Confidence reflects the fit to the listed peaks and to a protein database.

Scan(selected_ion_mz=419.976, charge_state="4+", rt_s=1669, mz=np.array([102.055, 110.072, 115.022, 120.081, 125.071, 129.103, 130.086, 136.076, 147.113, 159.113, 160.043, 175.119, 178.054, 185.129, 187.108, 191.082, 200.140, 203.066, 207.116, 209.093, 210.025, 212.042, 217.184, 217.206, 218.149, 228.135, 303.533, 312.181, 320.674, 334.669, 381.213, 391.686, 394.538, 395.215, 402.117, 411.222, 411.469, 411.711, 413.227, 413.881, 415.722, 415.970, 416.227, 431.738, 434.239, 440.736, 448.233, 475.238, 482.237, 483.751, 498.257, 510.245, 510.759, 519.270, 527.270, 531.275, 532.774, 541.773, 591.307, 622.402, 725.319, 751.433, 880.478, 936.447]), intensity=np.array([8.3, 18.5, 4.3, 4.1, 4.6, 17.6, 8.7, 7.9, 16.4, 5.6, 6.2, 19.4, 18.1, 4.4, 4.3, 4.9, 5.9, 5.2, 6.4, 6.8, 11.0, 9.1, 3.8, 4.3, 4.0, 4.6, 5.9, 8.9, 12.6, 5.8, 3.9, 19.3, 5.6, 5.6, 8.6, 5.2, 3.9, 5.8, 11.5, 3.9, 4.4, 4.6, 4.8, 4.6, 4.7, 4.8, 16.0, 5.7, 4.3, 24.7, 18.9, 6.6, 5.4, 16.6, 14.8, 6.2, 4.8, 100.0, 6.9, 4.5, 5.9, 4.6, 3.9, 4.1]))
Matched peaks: 110.072 -> imm(H), 175.119 -> y1, 207.116 -> y3²⁺, 312.181 -> y2, 334.669 -> b5²⁺, 391.686 -> b6²⁺, 395.215 -> y3-H2O, 413.227 -> y3, 415.722 -> precursor-NH3⁴⁺, 415.970 -> precursor-NH3⁴⁺ M+1, 448.233 -> b7²⁺, 475.238 -> b8-NH3²⁺, 483.751 -> b8²⁺, 510.245 -> y4-NH3, 510.759 -> b9-NH3²⁺, 519.270 -> b9²⁺, 527.270 -> y4, 531.275 -> b4
Call: M[Oxidation]RINHNIAALNTHR - very high
Mods: oxidation on M1; Formula: C69H117N27O20S; Intensity explained: 33%; Backbone bonds with an ion: 10 of 13; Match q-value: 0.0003; Measured neutral mass: 1675.875 Da; Order not fixed by the main ion series: M1-N4

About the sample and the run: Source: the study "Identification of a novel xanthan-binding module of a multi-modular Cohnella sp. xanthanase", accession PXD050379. Sample species: Cohnella sp. Conditions of this sample: strain: 56 VKM B-36720; genome: JAZDQE000000000; material: culture supernatant (secretome); extract: in-gel tryptic digest. The protease here was trypsin. For these measurements the instrument was Q Exactive HF and fragmentation was done by HCD.